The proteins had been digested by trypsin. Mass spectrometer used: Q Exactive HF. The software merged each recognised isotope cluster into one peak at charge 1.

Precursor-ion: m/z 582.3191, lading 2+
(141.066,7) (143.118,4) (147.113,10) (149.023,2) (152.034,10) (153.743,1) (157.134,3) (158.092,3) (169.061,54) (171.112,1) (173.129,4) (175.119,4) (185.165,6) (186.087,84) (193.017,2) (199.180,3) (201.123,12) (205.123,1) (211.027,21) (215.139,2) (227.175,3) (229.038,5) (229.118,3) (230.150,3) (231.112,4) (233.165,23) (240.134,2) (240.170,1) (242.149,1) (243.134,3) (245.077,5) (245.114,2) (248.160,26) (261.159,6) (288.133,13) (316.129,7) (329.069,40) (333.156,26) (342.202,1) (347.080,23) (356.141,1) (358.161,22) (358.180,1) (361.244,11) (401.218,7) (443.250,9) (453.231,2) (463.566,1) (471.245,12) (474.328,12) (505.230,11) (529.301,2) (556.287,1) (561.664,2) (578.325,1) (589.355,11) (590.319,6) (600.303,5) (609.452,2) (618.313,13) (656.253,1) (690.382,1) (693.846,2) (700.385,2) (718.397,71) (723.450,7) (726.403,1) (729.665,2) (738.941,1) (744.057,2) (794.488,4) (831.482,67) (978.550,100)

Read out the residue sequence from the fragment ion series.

Precursor m/z = 582.3191, charge = 2+, neutral mass = 1162.624 Da.

y ladder as read from the C-terminus, with water plus a proton (19.018) as the base:
y1 147.113: +128.095 = K
y2 248.160: +101.047 = T
y3 361.244: +113.084 = L/I
y4 474.328: +113.084 = L/I
y5 589.355: +115.027 = D
y6 718.397: +129.042 = E
y7 831.482: +113.085 = L/I
y8 978.550: +147.068 = F
From the last y ion up to MH+: 185.08 = a gap that fits A + N, or G + Q (order open)

b ladder from the N-terminus, baseline proton = 1.007:
b2 186.087: +185.080 = a gap that fits A + N, or G + Q (order open)
b3 333.156: +147.069 = F

The steps fix <185.080>FLEDLLTK, where a mass stands for residues that they leave open. L is written for L/I.

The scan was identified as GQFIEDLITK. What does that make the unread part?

185.080 = GQ (calculated 185.080)
Its calculated mass is 1162.623 Da, and the precursor gives 1162.624.

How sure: 99%
What each peak is:
- 147.113: y1
- 248.160: y2
- 361.244: y3
- 474.328: y4
- 589.355: y5
- 718.397: y6
- 831.482: y7
- 978.550: y8
- 186.087: b2
- 333.156: b3
- 230.150: y2-H2O
- 700.385: y6-H2O
- 169.061: b2-NH3
- 316.129: b3-NH3
- 158.092: a2
- 199.180: int. LI-CO
- 201.123: int. DL-CO
- 215.139: int. IT
- 227.175: int. LI
- 229.118: int. DL
- 233.165: int. FI-CO
- 243.134: int. IE
- 245.077: int. ED
- 261.159: int. FI
- 342.202: int. DLI
- 358.161: int. IED
- 443.250: int. DLIT
- 471.245: int. IEDL
- 505.230: int. FIED